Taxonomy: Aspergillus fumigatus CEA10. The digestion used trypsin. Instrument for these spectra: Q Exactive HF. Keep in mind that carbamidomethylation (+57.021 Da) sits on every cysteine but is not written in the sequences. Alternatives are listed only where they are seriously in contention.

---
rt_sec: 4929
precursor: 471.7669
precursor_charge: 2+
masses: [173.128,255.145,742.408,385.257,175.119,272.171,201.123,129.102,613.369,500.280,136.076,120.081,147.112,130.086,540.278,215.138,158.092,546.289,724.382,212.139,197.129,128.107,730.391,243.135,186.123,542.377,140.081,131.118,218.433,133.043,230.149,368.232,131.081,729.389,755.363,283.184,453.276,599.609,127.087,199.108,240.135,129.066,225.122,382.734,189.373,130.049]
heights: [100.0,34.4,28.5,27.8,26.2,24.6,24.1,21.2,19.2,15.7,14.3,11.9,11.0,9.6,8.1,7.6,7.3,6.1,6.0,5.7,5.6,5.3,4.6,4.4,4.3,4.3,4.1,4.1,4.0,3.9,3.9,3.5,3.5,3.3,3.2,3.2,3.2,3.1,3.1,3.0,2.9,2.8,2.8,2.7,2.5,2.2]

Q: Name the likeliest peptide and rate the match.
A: SLELDLPR (99%)

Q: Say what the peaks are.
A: 158.09 [y1-NH3]; 173.13 [a2]; 175.12 [y1]; 201.12 [b2]; 215.14 [LE-CO internal]; 225.12 [LE-H2O internal]; 243.14 [LE internal]; 255.15 [y2-NH3]; 272.17 [y2]; 368.23 [y3-NH3]; 385.26 [y3]; 500.28 [y4]; 613.37 [y5]; 742.41 [y6]